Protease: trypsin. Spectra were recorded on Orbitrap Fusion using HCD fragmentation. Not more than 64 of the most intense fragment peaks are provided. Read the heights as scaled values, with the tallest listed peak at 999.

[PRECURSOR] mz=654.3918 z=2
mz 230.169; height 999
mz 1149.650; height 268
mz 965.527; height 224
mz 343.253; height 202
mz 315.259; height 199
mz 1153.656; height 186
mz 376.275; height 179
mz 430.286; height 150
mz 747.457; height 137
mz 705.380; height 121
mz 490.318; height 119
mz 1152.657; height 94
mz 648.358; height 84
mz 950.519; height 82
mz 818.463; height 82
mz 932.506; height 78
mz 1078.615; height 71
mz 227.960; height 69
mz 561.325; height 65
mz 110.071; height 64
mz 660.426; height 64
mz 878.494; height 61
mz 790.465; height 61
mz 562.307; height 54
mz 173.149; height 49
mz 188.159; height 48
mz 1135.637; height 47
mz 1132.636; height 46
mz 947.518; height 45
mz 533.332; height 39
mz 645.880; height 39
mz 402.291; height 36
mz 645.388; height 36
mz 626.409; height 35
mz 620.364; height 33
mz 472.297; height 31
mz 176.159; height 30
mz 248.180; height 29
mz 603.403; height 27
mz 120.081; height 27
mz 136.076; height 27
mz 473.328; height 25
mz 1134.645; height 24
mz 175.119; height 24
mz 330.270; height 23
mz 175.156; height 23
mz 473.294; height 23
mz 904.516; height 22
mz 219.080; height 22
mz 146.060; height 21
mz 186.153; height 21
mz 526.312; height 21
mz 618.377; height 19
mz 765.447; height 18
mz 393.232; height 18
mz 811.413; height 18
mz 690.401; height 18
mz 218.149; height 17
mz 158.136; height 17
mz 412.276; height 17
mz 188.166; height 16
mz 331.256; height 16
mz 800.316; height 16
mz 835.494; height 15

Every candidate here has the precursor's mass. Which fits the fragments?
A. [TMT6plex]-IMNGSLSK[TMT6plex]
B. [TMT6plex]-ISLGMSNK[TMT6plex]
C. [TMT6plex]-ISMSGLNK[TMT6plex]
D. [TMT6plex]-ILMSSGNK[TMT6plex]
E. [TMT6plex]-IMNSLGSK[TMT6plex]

C: [TMT6plex]-ISMSGLNK[TMT6plex]. The b and y ions that match come to 4 for A, 8 for B, 14 for C, 6 for D and 4 for E.

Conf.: very high
Peaks accounted for: 230.169 intact tag; 965.527 y7; 343.253 b1; 315.259 a1; 376.275 y1; 430.286 b2; 747.457 y5; 705.380 b5; 490.318 y2; 648.358 b4; 818.463 b6; 932.506 b7; 561.325 b3; 660.426 y4; 878.494 y6; 790.465 a6; 947.518 y7-H2O; 533.332 a3; 645.880 prec-NH3^2; 402.291 a2; 645.388 prec-H2O^2; 620.364 a4; 603.403 y3; 473.294 y2-NH3; 904.516 a7; 219.080 internal SM; 412.276 b2-H2O